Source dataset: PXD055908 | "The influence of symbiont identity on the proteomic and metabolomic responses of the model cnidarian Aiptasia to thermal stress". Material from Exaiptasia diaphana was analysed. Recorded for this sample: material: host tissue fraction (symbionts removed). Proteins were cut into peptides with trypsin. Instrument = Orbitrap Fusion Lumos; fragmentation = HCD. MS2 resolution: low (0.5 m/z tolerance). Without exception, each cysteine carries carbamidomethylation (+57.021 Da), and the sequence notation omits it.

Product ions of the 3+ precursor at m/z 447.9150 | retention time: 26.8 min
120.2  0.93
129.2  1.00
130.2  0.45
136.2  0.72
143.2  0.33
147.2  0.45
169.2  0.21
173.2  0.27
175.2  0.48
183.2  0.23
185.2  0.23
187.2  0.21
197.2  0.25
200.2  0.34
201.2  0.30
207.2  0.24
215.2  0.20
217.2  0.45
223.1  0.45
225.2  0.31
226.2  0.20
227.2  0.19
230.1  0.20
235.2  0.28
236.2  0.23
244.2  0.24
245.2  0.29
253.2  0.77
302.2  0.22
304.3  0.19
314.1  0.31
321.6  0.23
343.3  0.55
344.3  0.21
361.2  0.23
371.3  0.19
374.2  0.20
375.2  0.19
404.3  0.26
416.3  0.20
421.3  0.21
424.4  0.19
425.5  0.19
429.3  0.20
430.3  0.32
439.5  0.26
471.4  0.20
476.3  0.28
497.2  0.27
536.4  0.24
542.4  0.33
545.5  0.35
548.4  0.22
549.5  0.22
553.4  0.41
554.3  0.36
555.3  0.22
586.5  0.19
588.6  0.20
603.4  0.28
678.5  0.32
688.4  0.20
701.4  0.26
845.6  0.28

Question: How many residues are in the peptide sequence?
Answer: The peptide has 12 residues.

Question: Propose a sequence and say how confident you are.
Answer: DHPFGFVAKPVK 99%

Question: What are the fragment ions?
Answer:
ion	m/z
y1	147.2
y3	343.3
y4	471.4
y5	542.4
y8	845.6
y10++	545.5
b2	253.2
b6	701.4
y1-H2O	129.2
a2	225.2
b4 or y9++	497.2
Imm-F	120.2

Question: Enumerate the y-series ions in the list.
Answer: y1, y3, y4, y5, y8 and y10.

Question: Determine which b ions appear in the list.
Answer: b2 and b6.

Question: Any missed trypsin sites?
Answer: Missed sites: 0.